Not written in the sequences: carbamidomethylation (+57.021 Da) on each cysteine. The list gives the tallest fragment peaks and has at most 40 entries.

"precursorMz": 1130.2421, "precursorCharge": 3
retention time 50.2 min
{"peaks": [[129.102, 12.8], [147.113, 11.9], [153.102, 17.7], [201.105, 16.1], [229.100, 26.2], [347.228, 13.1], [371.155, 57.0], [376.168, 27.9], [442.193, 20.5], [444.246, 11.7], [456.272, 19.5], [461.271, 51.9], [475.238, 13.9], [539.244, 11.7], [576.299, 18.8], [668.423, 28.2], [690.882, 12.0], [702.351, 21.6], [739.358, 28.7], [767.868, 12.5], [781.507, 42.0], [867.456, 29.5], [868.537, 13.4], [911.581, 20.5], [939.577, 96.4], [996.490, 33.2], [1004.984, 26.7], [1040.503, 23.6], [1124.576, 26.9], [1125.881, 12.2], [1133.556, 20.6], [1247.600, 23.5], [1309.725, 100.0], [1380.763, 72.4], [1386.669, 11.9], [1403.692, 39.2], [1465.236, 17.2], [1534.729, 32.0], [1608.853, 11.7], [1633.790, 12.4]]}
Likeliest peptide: [+43.0058]-GAKRVIISAPSADAPMFVMGVNHEKYDNSLK
Estimated confidence: 95%
Alternatives: GAK[+43.0058]RVIISAPSADAPMFVMGVNHEKYDNSLK - 5%
Too few site-determining ions to place the modification firmly.
Mods: carbamylation on the N-terminus; Theoretical neutral mass: 3387.7068 Da; Precursor mass error: -0.7 ppm; Explained intensity: 96%; Bonds covered: 20 of 30; Source protein: Glyceraldehyde-3-phosphate dehydrogenase (GAPDH, P04406); Residues: 115-145; Species: Homo sapiens; Observed mass: 3387.704 Da
Interpreted peaks for the first candidate:
- 129.102: y1-H2O+
- 147.113: y1+
- 201.105: internal PM-CO
- 229.100: internal PM
- 347.228: y3+
- 371.155: internal PSAD
- 376.168: internal PMF
- 442.193: internal PSADA
- 444.246: y4-NH3+
- 456.272: b4+
- 461.271: y4+
- 475.238: internal PMFV
- 539.244: internal PSADAP
- 576.299: y5+
- 668.423: b6+
- 690.882: b14++
- 702.351: y12++
- 739.358: y6+
- 767.868: y13++
- 781.507: b7+
- 867.456: y7+
- 868.537: b8+
- 911.581: a9+
- 939.577: b9+
- 996.490: y8+
- 1004.984: y17++
- 1040.503: y18++
- 1124.576: prec-NH3+++
- 1133.556: y9+
- 1247.600: y10+
- 1309.725: b13+
- 1380.763: b14+
- 1386.669: y12-NH3+
- 1403.692: y12+
- 1534.729: y13+
- 1608.853: b16+
- 1633.790: y14+

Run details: The sample was prepared from Homo sapiens. Method used for fragmentation: HCD.